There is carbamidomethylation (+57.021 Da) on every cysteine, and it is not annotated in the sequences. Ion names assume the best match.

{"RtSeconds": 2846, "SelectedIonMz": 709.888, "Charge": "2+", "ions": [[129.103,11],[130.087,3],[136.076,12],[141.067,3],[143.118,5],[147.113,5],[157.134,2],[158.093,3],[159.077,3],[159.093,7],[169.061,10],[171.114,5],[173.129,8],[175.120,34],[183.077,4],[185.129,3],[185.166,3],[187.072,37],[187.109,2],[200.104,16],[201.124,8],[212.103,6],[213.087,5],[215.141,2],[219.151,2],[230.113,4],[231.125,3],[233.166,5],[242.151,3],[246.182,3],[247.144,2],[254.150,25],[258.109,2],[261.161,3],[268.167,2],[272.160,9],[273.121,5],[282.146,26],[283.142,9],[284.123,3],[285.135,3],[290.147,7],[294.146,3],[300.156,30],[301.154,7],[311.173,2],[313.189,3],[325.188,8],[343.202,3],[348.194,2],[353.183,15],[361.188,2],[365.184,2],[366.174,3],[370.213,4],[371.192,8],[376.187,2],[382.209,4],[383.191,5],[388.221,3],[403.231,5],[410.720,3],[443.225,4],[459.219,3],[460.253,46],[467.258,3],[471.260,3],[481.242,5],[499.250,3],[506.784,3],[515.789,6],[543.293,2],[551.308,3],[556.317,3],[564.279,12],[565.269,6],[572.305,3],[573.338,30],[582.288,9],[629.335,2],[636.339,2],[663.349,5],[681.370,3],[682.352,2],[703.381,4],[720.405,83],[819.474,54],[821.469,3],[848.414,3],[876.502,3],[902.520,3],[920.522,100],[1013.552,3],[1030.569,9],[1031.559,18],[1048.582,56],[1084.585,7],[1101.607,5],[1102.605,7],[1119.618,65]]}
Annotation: 143.118 is internal GI-CO, 157.134 is internal IA-CO, 158.093 is y1-NH3, 159.077 is a2, 169.061 is b2-H2O, 171.114 is internal GI, 173.129 is internal TV-CO, 175.120 is y1, 185.129 is internal IA, 187.072 is b2, 200.104 is internal AQ, 201.124 is internal TV, 212.103 is internal QT-H2O, 219.151 is internal VF-CO, 230.113 is internal QT, 233.166 is internal FL-CO, 242.151 is internal GIA, 247.144 is internal VF, 261.161 is internal FL, 272.160 is a3, 273.121 is y2-NH3, 282.146 is b3-H2O, 283.142 is internal AQT-H2O, 290.147 is y2, 300.156 is b3, 301.154 is internal AQT, 313.189 is internal IAQ, 348.194 is internal TVF, 353.183 is b4-H2O, 371.192 is b4, 403.231 is y3, 443.225 is y4-NH3, 460.253 is y4, 471.260 is a5, 481.242 is b5-H2O, 499.250 is b5, 515.789 is y9-H2O++, 551.308 is y10-H2O++, 573.338 is y5, 582.288 is b6-H2O, 703.381 is y6-NH3, 720.405 is y6, 819.474 is y7, 902.520 is y8-H2O, 920.522 is y8, 1030.569 is y9-H2O, 1031.559 is y9-NH3, 1048.582 is y9, 1101.607 is y10-H2O, 1119.618 is y10
Interpretation: EGIAQTVFLGLN(deam)R (99%)
Chemical formula: C63H103N17O20 | Theoretical neutral mass: 1417.7565 Da | Explained intensity: 79% | Cleavages seen: 11 of 12 | Protein: Glutathione synthetase (GSS, P48637) | Residues the ladder does not order: E1-G2

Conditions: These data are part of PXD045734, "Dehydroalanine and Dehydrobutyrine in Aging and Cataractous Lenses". Species sampled: Homo sapiens. The sample: material: lens fiber cells; extract: urea-insoluble fraction; lens region: outer nucleus. The protease used was trypsin. Tandem mass spectra were obtained on Q Exactive by means of HCD fragmentation.